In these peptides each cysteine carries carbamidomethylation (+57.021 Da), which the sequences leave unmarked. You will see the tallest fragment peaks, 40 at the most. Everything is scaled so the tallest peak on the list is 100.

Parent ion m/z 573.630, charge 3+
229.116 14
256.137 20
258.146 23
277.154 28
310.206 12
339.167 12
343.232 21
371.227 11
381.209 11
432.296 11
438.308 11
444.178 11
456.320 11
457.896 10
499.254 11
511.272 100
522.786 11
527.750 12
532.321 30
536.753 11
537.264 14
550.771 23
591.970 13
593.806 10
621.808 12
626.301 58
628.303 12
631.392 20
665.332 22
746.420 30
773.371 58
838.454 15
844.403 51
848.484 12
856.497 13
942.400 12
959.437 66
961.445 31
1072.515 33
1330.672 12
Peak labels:
| m/z | ion |
|---|---|
| 511.272 | y(5) |
| 256.137 | y(5) 2+ |
| 626.301 | y(6) |
| 773.371 | y(7) |
| 844.403 | y(8) |
| 959.437 | y(9) |
| 1072.515 | y(10) |
| 536.753 | y(10) 2+ |
| 621.808 | y(12) 2+ |
| 665.332 | y(13) 2+ |
| 277.154 | b(2) |
| 942.400 | y(9)-NH3 |
| 527.750 | y(10)-H2O 2+ |
| 229.116 | internal LD |
| 258.146 | internal LSG |
| 371.227 | internal LLSG |
Leading candidate: YLLSGLLDAFDGHAAR [firm, 99%]
Calculated mass: 1717.8788 Da | Bond coverage: 9 of 15 | Protein match: CDP-diacylglycerol--inositol 3-phosphatidyltransferase (CDIPT, O14735) | Species: Homo sapiens | Precursor neutral mass: 1717.868 Da | Termini: one end was not made by the enzyme | Order taken from the database: Y1-L2, G5-L6, G12-R16

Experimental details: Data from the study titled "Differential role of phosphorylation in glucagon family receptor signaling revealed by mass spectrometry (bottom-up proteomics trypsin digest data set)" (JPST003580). The sample comes from Homo sapiens. Conditions of this sample: strain: FreeStyle 293-F; material: cells; treatment: vehicle (DMSO); time: 10 min. Proteolysis was carried out with trypsin.